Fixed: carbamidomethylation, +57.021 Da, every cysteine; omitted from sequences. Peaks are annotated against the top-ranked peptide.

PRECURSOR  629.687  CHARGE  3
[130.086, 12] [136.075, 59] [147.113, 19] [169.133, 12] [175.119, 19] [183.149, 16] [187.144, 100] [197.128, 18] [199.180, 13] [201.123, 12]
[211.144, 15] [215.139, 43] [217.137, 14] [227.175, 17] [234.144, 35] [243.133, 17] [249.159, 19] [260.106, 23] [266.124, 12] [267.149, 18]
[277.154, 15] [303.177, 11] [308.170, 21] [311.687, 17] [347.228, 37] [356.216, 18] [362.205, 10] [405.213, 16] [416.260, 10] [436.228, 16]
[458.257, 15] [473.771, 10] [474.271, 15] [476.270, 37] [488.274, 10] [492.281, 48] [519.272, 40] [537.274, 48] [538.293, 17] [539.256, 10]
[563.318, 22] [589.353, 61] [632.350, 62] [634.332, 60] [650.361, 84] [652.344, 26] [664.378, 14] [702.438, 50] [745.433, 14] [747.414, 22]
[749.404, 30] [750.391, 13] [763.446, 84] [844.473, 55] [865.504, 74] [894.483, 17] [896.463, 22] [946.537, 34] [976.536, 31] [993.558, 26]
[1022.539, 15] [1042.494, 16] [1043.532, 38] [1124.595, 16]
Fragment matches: [(147.113, "y1"), (234.144, "y2"), (347.228, "y3"), (476.270, "y4"), (589.353, "y5"), (702.438, "y6"), (865.504, "y7"), (993.558, "y8"), (1124.595, "y9"), (308.170, "b3"), (436.228, "b4"), (537.274, "b5"), (650.361, "b6"), (763.446, "b7"), (894.483, "b8"), (1022.539, "b9"), (130.086, "y1-NH3"), (458.257, "y4-H2O"), (976.536, "y8-NH3"), (488.274, "y8-H2O(2+)"), (632.350, "b6-H2O"), (745.433, "b7-H2O"), (187.144, "int(TI-CO)"), (197.128, "int(TI-H2O)"), (199.180, "int(II-CO)"), (201.123, "int(LS)"), (215.139, "int(TI)"), (227.175, "int(II)"), (243.133, "int(LE)"), (249.159, "int(YL-CO)"), (260.106, "int(MQ)"), (266.124, "int(HQ)"), (277.154, "int(YL)"), (356.216, "int(LLE)"), (405.213, "int(QYL)"), (136.075, "Y immonium")]
Sequence: VAHQTIIMQYLLELSK, confident, 99%
Mods: none; Formula: C86H143N21O24S; Monoisotopic mass: 1886.0336 Da; Matched intensity: 65%; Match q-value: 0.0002

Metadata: The proteins had been digested by trypsin. The spectra come from Q Exactive HF-X, and fragmentation was by HCD.